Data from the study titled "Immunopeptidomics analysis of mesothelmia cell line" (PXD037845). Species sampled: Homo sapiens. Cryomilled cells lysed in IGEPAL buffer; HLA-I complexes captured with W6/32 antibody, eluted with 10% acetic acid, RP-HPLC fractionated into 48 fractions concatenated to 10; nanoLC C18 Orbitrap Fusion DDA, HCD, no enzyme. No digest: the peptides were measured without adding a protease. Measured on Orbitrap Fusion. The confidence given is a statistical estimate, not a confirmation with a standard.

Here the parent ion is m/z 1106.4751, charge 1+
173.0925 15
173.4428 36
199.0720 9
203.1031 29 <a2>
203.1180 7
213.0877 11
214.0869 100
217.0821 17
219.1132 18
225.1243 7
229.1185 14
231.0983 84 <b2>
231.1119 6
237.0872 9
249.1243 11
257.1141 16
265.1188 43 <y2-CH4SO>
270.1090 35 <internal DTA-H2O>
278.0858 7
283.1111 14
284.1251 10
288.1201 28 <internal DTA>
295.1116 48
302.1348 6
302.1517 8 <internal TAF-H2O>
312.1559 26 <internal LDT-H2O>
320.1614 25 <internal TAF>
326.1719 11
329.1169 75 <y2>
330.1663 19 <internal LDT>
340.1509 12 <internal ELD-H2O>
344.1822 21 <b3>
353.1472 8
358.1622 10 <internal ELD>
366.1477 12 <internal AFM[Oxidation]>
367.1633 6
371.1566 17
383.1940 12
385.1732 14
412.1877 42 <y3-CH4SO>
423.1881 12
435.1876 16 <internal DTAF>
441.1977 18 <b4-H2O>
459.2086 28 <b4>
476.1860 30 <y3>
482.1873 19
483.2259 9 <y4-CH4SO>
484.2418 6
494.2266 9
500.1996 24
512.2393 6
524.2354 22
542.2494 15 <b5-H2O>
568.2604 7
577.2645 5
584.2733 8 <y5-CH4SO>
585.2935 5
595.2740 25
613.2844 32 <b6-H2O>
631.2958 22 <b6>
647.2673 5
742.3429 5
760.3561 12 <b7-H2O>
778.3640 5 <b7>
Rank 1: TELDTAFM[Oxidation]Y (confidence 99%)
Mods: oxidation on M8 | Matched intensity: 53% | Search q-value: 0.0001 | Measured neutral mass: 1105.468 Da | Order not fixed by the main ion series: T1-E2, T5-A6, M8-Y9